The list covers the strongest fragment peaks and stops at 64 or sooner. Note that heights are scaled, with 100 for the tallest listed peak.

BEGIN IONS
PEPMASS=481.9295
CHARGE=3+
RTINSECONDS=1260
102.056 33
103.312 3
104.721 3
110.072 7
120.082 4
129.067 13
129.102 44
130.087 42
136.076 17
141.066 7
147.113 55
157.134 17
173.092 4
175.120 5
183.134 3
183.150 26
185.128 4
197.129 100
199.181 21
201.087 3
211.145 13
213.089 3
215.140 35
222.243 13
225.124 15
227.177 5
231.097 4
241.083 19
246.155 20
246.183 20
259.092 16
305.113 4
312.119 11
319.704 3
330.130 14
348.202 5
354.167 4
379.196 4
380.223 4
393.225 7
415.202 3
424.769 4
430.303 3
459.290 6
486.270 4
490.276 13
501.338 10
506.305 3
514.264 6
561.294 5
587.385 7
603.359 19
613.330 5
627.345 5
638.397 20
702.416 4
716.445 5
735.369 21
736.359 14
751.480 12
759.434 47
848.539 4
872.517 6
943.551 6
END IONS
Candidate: ELEEAIGDKNVVK - confident
Modified residues: none
Molecular formula: C62H106N16O23
Precursor error: +3.5 ppm
Backbone bonds with an ion: 8 of 12
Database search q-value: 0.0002
Source protein: Phenylalanine--tRNA ligase alpha subunit (SMACR_09396, A0A8S8ZH54)
Residues: 100-112
Species: Sordaria macrospora
Measured neutral mass: 1442.767 Da
Stretches of unproven order: E1-E4, N10-V11
Fragment ions:
| m/z | ion |
|---|---|
| 147.113 | y1 |
| 246.183 | y2 |
| 459.290 | y4 |
| 587.385 | y5 |
| 702.416 | y6 |
| 759.434 | y7 |
| 380.223 | y7^2 |
| 872.517 | y8 |
| 943.551 | y9 |
| 129.102 | y1-H2O |
| 130.087 | y1-NH3 |
| 225.124 | b2-H2O |
| 354.167 | b3-H2O |
| 102.056 | a1 |
| 215.140 | a2 |
| 312.119 | internal EEA-H2O |
| 330.130 | internal EEA |

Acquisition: Taxonomy: Sordaria macrospora. Recorded for this sample: genotype: wild type; medium: SWG medium. The proteins were cleaved with trypsin. Spectra from Q Exactive HF, fragmentation method HCD.